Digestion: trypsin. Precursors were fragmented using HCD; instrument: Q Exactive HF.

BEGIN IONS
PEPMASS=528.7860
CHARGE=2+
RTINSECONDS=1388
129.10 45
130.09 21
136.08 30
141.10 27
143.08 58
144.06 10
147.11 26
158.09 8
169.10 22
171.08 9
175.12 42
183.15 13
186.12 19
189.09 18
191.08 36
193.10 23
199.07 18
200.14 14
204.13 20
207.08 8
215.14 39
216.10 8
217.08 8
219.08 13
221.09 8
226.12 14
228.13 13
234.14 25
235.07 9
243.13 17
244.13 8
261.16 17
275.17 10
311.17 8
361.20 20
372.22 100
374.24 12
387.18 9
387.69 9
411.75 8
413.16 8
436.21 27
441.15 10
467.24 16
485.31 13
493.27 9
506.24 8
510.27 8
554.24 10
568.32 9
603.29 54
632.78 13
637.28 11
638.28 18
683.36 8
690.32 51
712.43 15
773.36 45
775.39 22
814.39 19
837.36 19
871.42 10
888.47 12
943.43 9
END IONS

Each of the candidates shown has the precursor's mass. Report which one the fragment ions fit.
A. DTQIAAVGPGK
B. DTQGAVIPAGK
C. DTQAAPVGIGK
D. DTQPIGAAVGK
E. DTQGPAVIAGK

Chosen: B (DTQGAVIPAGK). Matched b and y fragment ions: 4 for A, 7 for B, 5 for C, 5 for D and 5 for E.

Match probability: 0.99
Marked peaks: y1-H2O at 129.10 | y1-NH3 at 130.09 | y1 at 147.11 | y2-H2O at 186.12 | a2 at 189.09 | b2-H2O at 199.07 | y2 at 204.13 | b2 at 217.08 | PAG internal at 226.12 | GAV internal at 228.13 | y3 at 275.17 | y4 at 372.22 | y5 at 485.31 | y8 at 712.43